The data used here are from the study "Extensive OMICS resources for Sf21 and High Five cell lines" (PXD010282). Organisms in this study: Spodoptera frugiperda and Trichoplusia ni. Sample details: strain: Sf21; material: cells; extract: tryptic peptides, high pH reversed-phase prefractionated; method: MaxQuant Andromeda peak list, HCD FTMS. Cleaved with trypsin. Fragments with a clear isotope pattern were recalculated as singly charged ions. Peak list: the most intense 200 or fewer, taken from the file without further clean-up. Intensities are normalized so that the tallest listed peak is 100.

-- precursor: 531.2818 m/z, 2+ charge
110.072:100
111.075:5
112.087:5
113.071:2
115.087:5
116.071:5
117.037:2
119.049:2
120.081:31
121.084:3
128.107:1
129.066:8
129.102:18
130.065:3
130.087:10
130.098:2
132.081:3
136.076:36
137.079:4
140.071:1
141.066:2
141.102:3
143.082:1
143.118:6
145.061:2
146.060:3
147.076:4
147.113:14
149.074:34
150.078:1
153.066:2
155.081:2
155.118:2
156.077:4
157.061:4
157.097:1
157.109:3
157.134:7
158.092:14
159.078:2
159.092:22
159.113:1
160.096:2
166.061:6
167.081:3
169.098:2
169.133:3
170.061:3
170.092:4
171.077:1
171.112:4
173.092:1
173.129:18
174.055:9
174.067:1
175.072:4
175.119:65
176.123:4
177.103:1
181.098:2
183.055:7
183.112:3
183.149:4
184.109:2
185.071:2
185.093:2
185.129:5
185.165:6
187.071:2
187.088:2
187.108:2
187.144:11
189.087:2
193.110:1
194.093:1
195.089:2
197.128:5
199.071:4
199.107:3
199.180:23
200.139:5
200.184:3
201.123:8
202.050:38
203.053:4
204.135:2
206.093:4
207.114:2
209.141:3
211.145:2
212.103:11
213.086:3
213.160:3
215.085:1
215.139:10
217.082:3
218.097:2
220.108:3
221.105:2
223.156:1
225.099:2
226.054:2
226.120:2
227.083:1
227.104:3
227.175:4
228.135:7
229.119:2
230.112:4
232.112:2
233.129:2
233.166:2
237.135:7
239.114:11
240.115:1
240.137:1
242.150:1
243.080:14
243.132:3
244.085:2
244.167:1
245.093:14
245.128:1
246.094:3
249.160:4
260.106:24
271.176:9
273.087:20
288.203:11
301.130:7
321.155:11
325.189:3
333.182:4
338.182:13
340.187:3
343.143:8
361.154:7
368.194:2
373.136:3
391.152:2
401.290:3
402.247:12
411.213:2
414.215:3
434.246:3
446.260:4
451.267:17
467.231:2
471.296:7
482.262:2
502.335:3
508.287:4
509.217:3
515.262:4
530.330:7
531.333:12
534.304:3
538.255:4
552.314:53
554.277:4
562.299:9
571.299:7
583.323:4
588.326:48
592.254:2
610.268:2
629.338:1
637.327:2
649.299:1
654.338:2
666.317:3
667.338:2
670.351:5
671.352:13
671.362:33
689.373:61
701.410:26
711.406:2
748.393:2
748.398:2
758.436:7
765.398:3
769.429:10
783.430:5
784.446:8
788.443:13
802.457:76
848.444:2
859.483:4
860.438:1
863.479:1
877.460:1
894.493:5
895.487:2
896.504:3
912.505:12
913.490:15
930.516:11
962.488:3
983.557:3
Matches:
#1 MQTIWNLR	99%
Calculated monoisotopic mass: 1060.5488 Da
Error: +0.2 ppm
Share of listed intensity explained: 28%
Backbone bonds with an ion: 7 of 7
Measured neutral mass: 1060.549 Da
What each peak is: 175.119 y1 | 288.203 y2 | 402.247 y3 | 588.326 y4 | 701.410 y5 | 802.457 y6 | 930.516 y7 | 260.106 b2 | 361.154 b3 | 157.109 y1-H2O | 158.092 y1-NH3 | 271.176 y2-NH3 | 571.299 y4-NH3 | 784.446 y6-H2O | 912.505 y7-H2O | 913.490 y7-NH3 | 243.080 b2-NH3 | 343.143 b3-H2O | 232.112 a2 | 414.215 IWN internal | 515.262 TIWN internal | 112.087 Imm-R-NH3 | 159.092 Imm-W | 160.096 Imm-W 13C | 176.123 y1 13C | 244.085 b2-NH3 13C